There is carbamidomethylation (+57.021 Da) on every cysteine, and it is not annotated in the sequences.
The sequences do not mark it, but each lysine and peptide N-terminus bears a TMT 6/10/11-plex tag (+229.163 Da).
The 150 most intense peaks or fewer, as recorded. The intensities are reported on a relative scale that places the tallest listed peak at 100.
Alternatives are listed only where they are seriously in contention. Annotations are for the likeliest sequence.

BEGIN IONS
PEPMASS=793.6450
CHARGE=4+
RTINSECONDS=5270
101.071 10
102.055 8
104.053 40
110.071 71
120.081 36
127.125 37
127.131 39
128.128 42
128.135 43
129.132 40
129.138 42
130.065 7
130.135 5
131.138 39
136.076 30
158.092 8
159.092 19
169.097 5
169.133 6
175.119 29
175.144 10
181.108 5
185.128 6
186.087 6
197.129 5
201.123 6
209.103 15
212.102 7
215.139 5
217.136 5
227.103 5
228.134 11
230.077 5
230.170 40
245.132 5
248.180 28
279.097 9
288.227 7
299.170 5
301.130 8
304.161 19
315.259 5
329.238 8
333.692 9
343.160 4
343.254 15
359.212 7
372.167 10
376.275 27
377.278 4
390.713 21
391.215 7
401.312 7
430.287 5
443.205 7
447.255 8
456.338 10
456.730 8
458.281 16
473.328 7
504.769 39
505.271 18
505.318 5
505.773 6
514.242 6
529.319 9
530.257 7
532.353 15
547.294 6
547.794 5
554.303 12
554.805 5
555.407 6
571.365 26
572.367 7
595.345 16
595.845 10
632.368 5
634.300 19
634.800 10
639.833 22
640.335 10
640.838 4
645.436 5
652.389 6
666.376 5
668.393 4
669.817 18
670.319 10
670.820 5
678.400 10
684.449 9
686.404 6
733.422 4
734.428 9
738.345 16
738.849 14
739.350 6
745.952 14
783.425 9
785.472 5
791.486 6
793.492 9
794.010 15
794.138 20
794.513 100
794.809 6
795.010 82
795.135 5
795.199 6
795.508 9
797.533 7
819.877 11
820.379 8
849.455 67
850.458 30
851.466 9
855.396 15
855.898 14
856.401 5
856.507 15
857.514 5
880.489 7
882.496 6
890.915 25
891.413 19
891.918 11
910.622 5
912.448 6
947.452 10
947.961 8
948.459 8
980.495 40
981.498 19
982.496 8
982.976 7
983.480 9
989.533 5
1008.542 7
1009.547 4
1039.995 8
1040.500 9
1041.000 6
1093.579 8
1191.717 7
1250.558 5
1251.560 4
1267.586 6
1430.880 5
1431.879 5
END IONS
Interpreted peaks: [(175.119, "y1 +R"), (304.161, "y2 +E"), (530.257, "y4 +PE"), (912.448, "y7 +PER"), (456.730, "y7^2+"), (1267.586, "y10 +PEE"), (634.300, "y10^2+"), (669.817, "y11^2+ +A"), (738.345, "y12^2+ +H"), (819.877, "y13^2+ +Y"), (855.396, "y14^2+ +A"), (890.915, "y15^2+ +A"), (947.452, "y16^2+ +L"), (982.976, "y17^2+ +A"), (1039.995, "y18^2+ +N"), (359.212, "b1 +E"), (458.281, "b2 +V"), (571.365, "b3 +I"), (734.428, "b4 +Y"), (849.455, "b5 +D"), (980.495, "b6 +M"), (1093.579, "b7 +L"), (158.092, "y1-NH3"), (1250.558, "y10-NH3"), (430.287, "a2"), (169.097, "int AP"), (181.108, "int HA-CO"), (185.128, "int AL"), (186.087, "int NA"), (209.103, "int HA"), (217.136, "int ML-CO"), (227.103, "int PE"), (228.134, "int LN"), (245.132, "int ML"), (279.097, "int YD"), (299.170, "int LNA"), (301.130, "int YH"), (372.167, "int AYH"), (443.205, "int AAYH"), (102.055, "imm(E)"), (104.053, "imm(M)"), (110.071, "imm(H)"), (136.076, "imm(Y)"), (230.170, "cleaved tag"), (127.125, "tag reporter"), (127.131, "tag reporter"), (128.128, "tag reporter"), (128.135, "tag reporter"), (129.132, "tag reporter"), (129.138, "tag reporter"), (130.135, "tag reporter"), (131.138, "tag reporter"), (572.367, "b3 isotope"), (634.800, "y10^2+ isotope"), (670.319, "y11^2+ isotope"), (670.820, "y11^2+ 2nd isotope"), (738.849, "y12^2+ isotope"), (739.350, "y12^2+ 2nd isotope"), (820.379, "y13^2+ isotope"), (850.458, "b5 isotope"), (851.466, "b5 2nd isotope"), (855.898, "y14^2+ isotope"), (856.401, "y14^2+ 2nd isotope"), (891.413, "y15^2+ isotope"), (891.918, "y15^2+ 2nd isotope"), (947.961, "y16^2+ isotope"), (948.459, "y16^2+ 2nd isotope"), (981.498, "b6 isotope"), (982.496, "b6 2nd isotope"), (983.480, "y17^2+ isotope"), (1040.500, "y18^2+ isotope"), (1041.000, "y18^2+ 2nd isotope"), (1251.560, "y10-NH3 isotope")]
Peptide call: EVIYDMLNALAAYHAPEEPERPEER - very high
Cleavages seen: 19 of 24; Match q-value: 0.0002; From protein: E3 ubiquitin-protein ligase HUWE1 (HUWE1, I3K1Y5); Protein positions: 2036-2060; Neutral mass: 3170.551 Da; Residues the ladder does not order: P16-E18, P19-R21, P22-E23

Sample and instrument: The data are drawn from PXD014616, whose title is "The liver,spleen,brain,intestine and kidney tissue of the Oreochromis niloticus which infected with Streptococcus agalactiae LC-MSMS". Sample origin: Oreochromis niloticus niloticus. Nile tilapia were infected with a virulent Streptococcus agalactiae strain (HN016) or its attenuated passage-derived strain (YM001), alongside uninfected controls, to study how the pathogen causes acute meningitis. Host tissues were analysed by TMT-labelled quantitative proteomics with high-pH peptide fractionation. Sample details: fraction: 10. The sample was digested using trypsin. The instrument was Q Exactive, and the fragmentation method was HCD.